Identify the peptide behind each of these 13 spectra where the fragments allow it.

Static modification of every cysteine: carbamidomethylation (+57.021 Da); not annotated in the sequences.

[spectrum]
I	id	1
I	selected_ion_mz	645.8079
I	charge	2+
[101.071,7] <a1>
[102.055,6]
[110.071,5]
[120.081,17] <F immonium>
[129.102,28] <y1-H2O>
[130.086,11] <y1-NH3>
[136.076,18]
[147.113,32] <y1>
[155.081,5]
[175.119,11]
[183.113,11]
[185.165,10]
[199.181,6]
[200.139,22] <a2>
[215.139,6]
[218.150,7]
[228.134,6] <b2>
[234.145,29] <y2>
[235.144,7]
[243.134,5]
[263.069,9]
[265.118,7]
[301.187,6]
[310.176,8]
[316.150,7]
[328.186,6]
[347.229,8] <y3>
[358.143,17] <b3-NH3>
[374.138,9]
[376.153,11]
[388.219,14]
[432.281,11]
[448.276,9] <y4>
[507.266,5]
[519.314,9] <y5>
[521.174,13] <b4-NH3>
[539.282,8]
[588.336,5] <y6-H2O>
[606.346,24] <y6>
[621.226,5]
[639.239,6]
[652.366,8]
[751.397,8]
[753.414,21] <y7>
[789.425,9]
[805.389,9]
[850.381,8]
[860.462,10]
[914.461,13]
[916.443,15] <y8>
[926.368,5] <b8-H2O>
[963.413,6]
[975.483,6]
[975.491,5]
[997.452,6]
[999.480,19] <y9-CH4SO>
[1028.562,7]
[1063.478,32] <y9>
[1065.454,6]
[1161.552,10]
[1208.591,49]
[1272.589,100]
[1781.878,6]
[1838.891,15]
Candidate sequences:
* QVM[+15.9949]M[+31.9898]FSATLSK (very likely, 90%)
Cleavages seen: 9 of 10 | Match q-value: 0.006

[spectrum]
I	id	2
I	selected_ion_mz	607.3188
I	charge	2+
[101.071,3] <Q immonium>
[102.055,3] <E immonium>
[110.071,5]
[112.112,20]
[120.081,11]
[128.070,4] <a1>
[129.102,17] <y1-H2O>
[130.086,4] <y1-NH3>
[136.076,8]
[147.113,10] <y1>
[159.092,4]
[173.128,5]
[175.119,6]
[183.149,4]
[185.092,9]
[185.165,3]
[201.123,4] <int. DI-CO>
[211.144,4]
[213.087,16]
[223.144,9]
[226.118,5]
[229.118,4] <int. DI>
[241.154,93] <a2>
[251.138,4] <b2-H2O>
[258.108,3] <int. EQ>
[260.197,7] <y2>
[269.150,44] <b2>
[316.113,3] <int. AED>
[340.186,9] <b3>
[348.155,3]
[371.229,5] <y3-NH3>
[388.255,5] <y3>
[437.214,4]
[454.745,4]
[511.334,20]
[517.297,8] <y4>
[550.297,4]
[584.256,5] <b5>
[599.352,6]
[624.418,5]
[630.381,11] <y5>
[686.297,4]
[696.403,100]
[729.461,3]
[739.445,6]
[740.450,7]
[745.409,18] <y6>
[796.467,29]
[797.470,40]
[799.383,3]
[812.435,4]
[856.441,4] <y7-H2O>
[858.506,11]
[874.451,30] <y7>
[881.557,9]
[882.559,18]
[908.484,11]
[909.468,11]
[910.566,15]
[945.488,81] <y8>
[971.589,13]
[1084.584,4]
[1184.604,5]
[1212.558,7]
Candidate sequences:
* [+26.0157]-ELAEDIEQLK (likely, 80%)
* other (long shot, 20%)

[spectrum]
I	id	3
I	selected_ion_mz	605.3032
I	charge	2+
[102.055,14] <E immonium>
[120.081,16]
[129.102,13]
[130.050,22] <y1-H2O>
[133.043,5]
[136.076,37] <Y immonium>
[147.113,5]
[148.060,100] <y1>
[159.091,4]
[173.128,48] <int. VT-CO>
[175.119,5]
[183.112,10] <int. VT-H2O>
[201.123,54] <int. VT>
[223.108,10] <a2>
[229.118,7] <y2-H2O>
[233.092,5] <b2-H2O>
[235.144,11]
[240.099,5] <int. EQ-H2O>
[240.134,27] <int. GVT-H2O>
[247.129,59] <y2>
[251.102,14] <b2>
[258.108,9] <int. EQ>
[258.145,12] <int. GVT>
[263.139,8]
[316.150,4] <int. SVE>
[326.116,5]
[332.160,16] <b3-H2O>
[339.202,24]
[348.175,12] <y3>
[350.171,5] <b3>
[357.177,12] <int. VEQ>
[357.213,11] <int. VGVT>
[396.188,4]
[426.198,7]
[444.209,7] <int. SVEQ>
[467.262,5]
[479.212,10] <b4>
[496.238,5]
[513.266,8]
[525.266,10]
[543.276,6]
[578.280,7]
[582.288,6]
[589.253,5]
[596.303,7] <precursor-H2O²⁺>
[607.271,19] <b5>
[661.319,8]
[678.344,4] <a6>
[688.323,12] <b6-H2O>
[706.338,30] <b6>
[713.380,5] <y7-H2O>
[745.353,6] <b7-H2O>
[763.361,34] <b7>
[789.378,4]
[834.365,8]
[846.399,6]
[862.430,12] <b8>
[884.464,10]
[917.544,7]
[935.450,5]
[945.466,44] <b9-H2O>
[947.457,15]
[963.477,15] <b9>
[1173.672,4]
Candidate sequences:
* YSVEQVGVTVE (near certain, 99%)
Cleavages seen: 9 of 10 | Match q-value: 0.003 | Source protein: Photosystem II CP47 reaction center protein (psbB, Q3C1K3) | Location: 390-400

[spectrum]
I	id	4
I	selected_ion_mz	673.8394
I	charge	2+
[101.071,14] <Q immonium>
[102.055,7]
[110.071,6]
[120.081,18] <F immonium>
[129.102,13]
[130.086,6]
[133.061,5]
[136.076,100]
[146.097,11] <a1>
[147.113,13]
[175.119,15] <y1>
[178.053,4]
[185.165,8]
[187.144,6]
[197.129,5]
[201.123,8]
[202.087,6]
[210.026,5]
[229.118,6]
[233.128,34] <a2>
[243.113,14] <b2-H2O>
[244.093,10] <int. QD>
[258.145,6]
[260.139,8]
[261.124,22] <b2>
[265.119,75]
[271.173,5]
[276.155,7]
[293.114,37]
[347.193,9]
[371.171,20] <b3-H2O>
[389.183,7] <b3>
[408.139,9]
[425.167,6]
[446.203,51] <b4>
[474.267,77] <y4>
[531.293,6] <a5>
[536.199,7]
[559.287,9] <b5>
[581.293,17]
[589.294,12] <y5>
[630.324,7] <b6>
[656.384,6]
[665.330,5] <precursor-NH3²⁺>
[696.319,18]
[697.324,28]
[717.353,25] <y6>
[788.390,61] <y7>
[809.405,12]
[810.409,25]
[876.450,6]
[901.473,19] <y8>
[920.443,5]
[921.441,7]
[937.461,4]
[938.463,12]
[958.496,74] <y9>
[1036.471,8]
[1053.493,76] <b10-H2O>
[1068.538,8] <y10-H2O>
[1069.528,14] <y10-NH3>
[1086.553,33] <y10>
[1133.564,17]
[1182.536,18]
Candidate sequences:
* [+26.0157]-FSQGLAQDPTTR (very likely, 85%)
* other (long shot, 15%)
Cleavages seen: 8 of 11 | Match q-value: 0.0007 | Source protein: Photosystem I P700 chlorophyll a apoprotein A2 (psaB, Q3C1H9) | Location: 8-19

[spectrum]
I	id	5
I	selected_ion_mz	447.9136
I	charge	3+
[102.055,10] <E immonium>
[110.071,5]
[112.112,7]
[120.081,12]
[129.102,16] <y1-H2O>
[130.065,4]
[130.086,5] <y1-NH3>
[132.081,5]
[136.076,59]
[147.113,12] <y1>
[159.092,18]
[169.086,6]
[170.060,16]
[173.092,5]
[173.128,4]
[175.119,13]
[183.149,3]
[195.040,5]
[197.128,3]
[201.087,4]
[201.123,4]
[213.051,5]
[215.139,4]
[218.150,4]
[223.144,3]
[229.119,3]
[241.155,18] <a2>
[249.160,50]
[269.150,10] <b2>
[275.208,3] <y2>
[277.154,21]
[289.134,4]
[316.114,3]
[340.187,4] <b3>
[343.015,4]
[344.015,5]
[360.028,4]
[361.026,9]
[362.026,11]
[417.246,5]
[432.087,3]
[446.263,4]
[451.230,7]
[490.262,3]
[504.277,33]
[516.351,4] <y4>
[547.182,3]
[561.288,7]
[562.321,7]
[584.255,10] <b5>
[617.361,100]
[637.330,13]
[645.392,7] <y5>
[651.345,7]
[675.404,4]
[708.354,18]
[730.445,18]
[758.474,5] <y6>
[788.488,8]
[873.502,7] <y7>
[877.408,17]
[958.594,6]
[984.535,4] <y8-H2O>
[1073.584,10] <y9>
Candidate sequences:
* [+26.0157]-ELAEDIEQLKK (long shot, 35%)
* other (likely, 65%)

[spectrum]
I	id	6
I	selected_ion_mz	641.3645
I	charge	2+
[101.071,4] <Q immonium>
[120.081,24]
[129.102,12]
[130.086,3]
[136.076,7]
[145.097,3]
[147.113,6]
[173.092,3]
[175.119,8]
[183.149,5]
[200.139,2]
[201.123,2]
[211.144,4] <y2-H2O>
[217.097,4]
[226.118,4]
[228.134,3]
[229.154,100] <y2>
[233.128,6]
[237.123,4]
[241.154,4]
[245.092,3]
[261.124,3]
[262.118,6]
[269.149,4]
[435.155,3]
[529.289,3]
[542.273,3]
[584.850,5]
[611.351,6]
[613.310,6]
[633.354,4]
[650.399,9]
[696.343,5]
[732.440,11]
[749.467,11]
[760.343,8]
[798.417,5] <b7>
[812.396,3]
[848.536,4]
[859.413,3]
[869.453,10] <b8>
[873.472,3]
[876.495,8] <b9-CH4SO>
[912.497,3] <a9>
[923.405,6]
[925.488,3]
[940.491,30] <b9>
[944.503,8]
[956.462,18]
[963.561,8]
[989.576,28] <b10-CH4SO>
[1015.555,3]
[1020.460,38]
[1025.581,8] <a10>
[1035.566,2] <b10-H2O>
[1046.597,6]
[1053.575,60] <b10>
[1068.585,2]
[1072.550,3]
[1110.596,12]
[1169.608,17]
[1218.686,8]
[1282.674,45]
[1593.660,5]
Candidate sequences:
* KPSPIQM[+15.9949]AAIPL (likely, 70%)
* other (long shot, 30%)

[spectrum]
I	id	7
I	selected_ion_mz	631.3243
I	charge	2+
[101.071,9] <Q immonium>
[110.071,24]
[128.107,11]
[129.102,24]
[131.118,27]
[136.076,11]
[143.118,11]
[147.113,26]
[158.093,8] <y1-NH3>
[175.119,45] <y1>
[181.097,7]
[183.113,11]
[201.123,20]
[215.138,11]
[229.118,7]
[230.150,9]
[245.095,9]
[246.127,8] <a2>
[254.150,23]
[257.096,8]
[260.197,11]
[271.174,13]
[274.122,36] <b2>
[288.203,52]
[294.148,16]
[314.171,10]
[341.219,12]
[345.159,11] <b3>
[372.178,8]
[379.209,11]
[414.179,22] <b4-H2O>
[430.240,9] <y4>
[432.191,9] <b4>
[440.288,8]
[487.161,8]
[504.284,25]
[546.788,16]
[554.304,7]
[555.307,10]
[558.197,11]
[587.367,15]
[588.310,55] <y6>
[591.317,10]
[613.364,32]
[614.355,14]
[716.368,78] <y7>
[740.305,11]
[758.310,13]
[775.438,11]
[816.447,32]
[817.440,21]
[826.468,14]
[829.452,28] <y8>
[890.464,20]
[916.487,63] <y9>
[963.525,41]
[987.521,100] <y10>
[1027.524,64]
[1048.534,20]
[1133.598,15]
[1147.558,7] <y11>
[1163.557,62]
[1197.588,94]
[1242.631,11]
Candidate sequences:
* LCASIQGTSPAR at M+1 (near certain, 99%)
Cleavages seen: 8 of 11 | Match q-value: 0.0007

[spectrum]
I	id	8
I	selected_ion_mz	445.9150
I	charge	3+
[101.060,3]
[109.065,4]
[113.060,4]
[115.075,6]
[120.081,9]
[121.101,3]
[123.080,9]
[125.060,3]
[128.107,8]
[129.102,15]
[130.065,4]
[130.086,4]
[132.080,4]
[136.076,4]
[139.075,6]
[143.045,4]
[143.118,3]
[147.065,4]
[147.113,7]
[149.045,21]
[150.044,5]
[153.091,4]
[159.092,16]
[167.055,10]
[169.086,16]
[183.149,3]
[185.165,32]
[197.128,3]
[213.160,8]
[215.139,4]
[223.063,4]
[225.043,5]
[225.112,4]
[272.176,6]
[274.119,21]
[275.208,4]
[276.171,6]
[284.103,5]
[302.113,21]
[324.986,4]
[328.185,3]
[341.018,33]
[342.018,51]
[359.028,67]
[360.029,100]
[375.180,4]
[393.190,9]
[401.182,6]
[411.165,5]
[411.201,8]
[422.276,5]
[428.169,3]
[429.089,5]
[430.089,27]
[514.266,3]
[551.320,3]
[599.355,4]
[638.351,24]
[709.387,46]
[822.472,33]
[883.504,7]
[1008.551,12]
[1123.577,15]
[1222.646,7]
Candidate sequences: no confident match

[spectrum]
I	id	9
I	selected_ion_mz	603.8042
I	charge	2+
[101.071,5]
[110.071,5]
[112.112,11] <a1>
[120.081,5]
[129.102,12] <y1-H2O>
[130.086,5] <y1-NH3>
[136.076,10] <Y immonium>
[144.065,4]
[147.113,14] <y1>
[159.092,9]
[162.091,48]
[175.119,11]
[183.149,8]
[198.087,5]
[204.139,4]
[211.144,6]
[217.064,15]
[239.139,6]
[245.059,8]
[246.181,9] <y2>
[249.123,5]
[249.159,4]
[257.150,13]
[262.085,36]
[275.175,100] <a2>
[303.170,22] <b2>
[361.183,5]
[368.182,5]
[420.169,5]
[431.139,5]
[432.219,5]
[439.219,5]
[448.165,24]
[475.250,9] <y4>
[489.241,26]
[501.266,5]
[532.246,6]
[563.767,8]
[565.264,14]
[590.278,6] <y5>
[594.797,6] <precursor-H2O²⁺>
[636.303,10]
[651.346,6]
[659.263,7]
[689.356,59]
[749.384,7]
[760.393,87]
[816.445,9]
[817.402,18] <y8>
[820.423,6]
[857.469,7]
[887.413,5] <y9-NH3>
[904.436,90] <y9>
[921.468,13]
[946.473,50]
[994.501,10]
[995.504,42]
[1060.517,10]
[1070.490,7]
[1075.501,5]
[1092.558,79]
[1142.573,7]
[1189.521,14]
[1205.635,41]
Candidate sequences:
* [+26.0157]-IYSGGIDNDVK (likely, 70%)
* other (long shot, 30%)

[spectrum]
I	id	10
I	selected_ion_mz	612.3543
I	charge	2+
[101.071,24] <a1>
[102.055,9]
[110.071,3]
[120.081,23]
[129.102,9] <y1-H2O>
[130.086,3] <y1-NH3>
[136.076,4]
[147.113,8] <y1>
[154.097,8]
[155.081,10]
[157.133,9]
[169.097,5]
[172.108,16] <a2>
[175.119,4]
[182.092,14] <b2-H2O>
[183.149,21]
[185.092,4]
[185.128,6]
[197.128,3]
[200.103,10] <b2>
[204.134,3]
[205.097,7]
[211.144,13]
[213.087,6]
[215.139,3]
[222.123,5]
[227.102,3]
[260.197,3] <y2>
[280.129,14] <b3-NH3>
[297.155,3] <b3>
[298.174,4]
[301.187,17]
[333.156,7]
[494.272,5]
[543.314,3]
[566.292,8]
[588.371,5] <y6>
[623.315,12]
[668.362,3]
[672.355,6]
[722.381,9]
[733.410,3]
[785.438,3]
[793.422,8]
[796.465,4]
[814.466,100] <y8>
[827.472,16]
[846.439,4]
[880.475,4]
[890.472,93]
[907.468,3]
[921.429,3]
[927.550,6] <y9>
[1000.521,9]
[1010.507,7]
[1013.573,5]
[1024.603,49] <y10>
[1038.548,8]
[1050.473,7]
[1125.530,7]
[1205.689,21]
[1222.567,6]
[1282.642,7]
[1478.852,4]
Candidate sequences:
* QAPLPQ[+0.9840]SAGLLK (near certain, 98%)
Cleavages seen: 6 of 11 | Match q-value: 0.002 | Source protein: Uncharacterized protein LOC104218542 (LOC104218542, A0A1U7VR03) | Location: 11-22

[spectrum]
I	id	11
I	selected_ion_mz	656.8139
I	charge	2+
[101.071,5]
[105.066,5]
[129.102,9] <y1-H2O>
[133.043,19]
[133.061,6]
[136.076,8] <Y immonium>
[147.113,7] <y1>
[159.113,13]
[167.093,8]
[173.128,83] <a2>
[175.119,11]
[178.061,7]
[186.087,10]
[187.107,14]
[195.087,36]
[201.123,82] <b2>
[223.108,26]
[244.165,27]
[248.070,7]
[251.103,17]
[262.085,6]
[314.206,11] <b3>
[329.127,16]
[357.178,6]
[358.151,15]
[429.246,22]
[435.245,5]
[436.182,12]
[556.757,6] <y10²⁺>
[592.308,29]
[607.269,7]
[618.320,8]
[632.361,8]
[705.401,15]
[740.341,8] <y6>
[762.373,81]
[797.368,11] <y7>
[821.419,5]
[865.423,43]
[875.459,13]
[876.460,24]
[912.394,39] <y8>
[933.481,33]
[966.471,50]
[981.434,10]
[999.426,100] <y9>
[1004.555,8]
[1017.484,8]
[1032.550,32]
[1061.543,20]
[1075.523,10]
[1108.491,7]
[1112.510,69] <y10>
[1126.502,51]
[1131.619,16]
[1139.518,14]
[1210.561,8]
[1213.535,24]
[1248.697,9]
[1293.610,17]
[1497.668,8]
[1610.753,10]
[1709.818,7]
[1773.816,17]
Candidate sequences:
* TVISN[+0.9840]GYDEVSK (near certain, 99%)
Cleavages seen: 6 of 11 | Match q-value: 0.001 | Source protein: Suppressor of mec-8 and unc-52 protein homolog 2 isoform X1 (LOC104233325, A0A1U7XDI3) | Location: 233-244

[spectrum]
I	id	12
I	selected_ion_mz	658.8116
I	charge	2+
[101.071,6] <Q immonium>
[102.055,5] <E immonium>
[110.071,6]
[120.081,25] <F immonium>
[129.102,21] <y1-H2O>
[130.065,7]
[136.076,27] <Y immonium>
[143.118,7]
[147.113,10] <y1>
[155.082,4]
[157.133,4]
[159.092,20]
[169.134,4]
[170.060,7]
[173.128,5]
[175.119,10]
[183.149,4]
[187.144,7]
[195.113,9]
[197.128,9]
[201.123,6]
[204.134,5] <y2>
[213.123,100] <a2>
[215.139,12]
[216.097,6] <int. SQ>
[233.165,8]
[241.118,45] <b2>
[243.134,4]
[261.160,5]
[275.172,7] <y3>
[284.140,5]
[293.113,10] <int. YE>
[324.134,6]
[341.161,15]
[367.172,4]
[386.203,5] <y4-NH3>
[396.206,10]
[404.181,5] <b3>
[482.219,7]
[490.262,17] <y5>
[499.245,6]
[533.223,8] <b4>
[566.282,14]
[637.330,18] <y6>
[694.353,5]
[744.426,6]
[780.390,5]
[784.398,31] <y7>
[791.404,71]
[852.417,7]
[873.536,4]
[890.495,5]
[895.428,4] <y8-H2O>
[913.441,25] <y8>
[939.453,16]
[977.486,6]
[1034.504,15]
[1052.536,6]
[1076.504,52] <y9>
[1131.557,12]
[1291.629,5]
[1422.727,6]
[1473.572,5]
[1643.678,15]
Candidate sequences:
* [+26.0157]-DVYEFFSQAGK (very likely, 85%)
* other (long shot, 15%)
Cleavages seen: 8 of 10 | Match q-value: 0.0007

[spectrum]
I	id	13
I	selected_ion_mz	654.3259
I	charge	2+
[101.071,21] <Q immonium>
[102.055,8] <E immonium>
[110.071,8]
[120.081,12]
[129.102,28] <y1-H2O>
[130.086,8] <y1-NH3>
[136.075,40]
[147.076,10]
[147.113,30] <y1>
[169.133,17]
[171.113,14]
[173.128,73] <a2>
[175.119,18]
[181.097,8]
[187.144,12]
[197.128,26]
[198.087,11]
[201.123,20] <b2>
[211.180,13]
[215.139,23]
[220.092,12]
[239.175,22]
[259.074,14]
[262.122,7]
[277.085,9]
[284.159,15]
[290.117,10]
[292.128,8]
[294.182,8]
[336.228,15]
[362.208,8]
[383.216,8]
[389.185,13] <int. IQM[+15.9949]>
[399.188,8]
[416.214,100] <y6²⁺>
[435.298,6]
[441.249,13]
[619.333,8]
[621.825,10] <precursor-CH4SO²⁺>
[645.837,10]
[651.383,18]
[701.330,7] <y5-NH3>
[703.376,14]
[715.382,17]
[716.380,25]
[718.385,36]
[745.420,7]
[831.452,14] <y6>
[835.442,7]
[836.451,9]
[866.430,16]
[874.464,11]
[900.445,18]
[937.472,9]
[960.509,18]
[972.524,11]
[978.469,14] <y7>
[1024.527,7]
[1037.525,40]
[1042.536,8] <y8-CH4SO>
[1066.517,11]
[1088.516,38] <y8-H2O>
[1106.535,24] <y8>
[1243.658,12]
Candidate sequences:
* SIQM[+15.9949]IQQWEK at M+1 (long shot, 25%)
* other (likely, 75%)

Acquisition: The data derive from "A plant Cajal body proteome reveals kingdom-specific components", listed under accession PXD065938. The origin of the sample is Nicotiana benthamiana. Digest: trypsin. Fragment m/z values are singly charged equivalents where a charge could be assigned, and as recorded otherwise.